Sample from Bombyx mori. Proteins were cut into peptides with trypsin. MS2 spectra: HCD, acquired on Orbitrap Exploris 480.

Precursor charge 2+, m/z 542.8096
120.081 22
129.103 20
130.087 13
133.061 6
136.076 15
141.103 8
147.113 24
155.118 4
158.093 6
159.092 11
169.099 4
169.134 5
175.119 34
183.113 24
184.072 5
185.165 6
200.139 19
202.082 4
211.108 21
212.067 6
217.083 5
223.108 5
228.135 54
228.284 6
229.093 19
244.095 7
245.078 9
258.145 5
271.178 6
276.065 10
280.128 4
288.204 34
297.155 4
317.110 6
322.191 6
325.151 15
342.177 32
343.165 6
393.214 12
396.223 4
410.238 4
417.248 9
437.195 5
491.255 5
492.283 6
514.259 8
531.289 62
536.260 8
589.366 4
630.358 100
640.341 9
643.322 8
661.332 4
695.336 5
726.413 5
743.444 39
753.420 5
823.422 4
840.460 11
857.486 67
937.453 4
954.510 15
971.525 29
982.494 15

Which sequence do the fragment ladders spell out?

Precursor (2+) at m/z 542.8096: neutral mass 1083.605 Da.

The y ladder begins at 19.018 (water plus a proton) and is read from the C-terminus:
y1 175.119: +156.101 = R
y2 288.204: +113.085 = L/I
y3 417.248: +129.044 = E
y4 531.289: +114.041 = N
y5 630.358: +99.069 = V
y6 743.444: +113.086 = L/I
y7 857.486: +114.042 = N
y8 971.525: +114.039 = N
Spacing between the final y ion and MH+: 113.09 = L/I

b series, read from the N-terminus, beginning at a proton (1.007):
b2 228.135: +227.128 = a gap consistent with A + R, or L/I + N, or Q + V
b3 342.177: +114.042 = N

For the matched peptide, LNNLVNELR, the calculated mass is 1083.604 Da. The ladders do not distinguish L from I.

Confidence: 0.99
Assigned peaks:
175.12: y1
288.20: y2
417.25: y3
531.29: y4
630.36: y5
743.44: y6
857.49: y7
971.53: y8
228.14: b2
342.18: b3
158.09: y1-NH3
271.18: y2-NH3
514.26: y4-NH3
726.41: y6-NH3
840.46: y7-NH3
954.51: y8-NH3
211.11: b2-NH3
325.15: b3-NH3
200.14: a2
229.09: internal NN
244.10: internal NE